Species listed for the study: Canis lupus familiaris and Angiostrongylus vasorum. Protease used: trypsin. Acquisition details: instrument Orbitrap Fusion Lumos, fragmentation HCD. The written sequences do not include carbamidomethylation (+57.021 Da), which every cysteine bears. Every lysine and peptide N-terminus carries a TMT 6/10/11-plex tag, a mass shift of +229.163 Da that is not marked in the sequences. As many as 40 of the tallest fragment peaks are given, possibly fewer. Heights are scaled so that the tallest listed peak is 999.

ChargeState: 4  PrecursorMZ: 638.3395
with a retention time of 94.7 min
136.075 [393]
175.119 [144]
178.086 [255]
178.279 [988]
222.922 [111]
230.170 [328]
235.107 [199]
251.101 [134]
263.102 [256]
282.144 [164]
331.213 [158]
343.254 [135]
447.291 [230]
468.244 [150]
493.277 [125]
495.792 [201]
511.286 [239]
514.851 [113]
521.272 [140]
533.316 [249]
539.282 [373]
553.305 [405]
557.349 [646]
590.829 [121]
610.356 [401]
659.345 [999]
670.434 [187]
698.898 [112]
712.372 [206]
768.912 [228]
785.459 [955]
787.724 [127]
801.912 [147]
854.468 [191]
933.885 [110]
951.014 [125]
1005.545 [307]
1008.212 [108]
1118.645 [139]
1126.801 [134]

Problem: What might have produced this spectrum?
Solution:
1. IVDIDYGLDPDDTLDEKR (very strong)

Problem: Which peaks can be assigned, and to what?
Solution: 136.075 Y immonium; 175.119 y1; 230.170 intact tag; 331.213 y3 2+; 343.254 b1; 495.792 y6 2+; 553.305 y7 2+; 557.349 b3; 659.345 y9 2+; 670.434 b4; 785.459 b5; 801.912 y12 2+; 1005.545 b7

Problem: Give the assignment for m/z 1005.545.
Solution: The signal at m/z 1005.545 corresponds to b7, namely the first 7 residues (IVDIDYG), charge 1+.

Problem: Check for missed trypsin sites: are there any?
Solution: Total missed: 1 (after K17).

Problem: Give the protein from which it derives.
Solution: Transthyretin-like family protein (A0A0K0DMY2, Angiostrongylus cantonensis), residues 46 to 63 (shared; other genes: 1).

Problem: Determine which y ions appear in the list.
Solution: y1, y3, y6, y7, y9 and y12.